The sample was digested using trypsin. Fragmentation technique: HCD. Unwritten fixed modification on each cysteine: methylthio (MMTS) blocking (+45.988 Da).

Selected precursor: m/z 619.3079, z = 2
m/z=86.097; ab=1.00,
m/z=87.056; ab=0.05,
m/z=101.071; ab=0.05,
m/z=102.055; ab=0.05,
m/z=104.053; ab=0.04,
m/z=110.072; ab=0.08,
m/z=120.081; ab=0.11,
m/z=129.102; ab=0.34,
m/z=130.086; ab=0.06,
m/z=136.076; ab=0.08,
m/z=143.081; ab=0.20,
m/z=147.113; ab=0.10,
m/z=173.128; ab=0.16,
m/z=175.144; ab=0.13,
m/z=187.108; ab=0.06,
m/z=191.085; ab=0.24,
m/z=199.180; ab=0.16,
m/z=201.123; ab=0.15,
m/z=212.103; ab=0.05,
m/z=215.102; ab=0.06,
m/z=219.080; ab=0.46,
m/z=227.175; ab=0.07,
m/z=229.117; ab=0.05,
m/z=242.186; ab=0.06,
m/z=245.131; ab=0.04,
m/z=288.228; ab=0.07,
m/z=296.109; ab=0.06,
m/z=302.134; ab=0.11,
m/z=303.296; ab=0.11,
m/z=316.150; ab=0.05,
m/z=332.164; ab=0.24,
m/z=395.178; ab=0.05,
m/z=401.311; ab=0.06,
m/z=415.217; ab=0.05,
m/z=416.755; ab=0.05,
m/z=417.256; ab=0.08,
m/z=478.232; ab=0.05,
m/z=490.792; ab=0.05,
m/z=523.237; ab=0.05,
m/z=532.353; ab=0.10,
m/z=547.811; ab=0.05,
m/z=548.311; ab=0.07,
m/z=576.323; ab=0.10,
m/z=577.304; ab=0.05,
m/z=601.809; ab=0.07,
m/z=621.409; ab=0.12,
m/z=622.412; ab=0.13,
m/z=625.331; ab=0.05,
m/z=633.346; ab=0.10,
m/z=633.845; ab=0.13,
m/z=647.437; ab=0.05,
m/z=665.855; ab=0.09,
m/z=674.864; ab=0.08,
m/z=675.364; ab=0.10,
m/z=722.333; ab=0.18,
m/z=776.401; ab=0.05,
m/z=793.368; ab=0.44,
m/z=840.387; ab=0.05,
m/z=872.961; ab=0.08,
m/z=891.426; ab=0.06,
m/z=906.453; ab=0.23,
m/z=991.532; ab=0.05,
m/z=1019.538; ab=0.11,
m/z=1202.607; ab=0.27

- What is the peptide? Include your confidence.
  SMLLAAQQVCK, 0.99

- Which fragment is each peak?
  86.097 is imm(L/I), 219.080 is b2, 793.368 is y7, 129.102 is y1-H2O, 332.164 is b3, 191.085 is a2, 906.453 is y8, 143.081 is internal AA, 722.333 is y6, 199.180 is internal LL-CO, 1019.538 is y9, 147.113 is y1, 227.175 is internal LL, 130.086 is y1-NH3, 296.109 is y2, 523.237 is y4, 101.071 is imm(Q), 395.178 is y3, 245.131 is internal ML, 104.053 is imm(M)
Probably mixed in: LSDVLKPLTDAQVEAMK, 3+, precursor 620.00. Ions: 201.123 is b2, 316.150 is b3, 415.217 is b4, 478.232 is y4, 577.304 is y5, 776.401 is y7, 891.426 is y8, 1202.607 is y11